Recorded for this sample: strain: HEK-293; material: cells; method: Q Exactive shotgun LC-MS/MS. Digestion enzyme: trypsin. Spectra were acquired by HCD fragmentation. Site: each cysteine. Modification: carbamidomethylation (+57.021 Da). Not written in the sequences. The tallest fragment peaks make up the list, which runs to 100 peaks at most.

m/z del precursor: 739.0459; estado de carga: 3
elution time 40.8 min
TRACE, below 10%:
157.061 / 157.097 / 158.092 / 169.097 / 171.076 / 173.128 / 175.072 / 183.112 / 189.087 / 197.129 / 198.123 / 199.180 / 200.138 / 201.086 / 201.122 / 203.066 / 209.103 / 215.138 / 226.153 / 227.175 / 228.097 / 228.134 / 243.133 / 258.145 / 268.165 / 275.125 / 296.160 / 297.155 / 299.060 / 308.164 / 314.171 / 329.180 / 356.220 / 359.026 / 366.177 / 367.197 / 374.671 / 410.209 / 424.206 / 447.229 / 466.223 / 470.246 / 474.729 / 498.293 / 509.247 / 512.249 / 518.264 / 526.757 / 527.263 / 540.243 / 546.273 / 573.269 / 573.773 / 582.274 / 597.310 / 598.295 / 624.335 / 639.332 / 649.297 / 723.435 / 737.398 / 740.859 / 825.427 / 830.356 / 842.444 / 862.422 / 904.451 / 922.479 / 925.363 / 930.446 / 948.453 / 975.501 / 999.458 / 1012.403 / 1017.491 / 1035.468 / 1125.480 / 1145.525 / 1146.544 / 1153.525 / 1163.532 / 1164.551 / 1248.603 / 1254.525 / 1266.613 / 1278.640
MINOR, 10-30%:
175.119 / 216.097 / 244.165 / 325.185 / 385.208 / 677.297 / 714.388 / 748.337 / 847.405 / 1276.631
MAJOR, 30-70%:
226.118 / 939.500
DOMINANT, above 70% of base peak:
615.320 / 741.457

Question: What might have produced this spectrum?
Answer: SDVTHHAVTSQLPQVPAGAGSR, secure

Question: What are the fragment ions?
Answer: 175.119 y(1), 447.229 y(5), 518.264 y(6), 615.320 y(7), 308.164 y(7)(2+), 714.388 y(8), 842.444 y(9), 939.500 y(10), 203.066 b(2), 540.243 b(5), 677.297 b(6), 748.337 b(7), 374.671 b(7)(2+), 847.405 b(8), 424.206 b(8)(2+), 948.453 b(9), 474.729 b(9)(2+), 1163.532 b(11), 582.274 b(11)(2+), 1276.631 b(12), 158.092 y(1)-17, 597.310 y(7)-18, 598.295 y(7)-17, 825.427 y(9)-17, 922.479 y(10)-17, 930.446 b(9)-18, 1145.525 b(11)-18, 573.269 b(11)-18(2+), 904.451 b(18)-18(2+), 175.072 a(2), 512.249 a(5), 169.097 internal PA, 171.076 internal TS-18, 173.128 internal VT-28, 183.112 internal VT-18, 189.087 internal TS, 197.129 internal VP, 198.123 internal PQ-28, 200.138 internal QV-28, 201.122 internal VT, 209.103 internal HA, 216.097 internal SQ, 226.118 internal PQ, 228.134 internal QV, 268.165 internal VPA, 275.125 internal HH, 297.155 internal PAGA, 325.185 internal PQV, 329.180 internal SQL, 573.773 b(11)-18(2+) 13C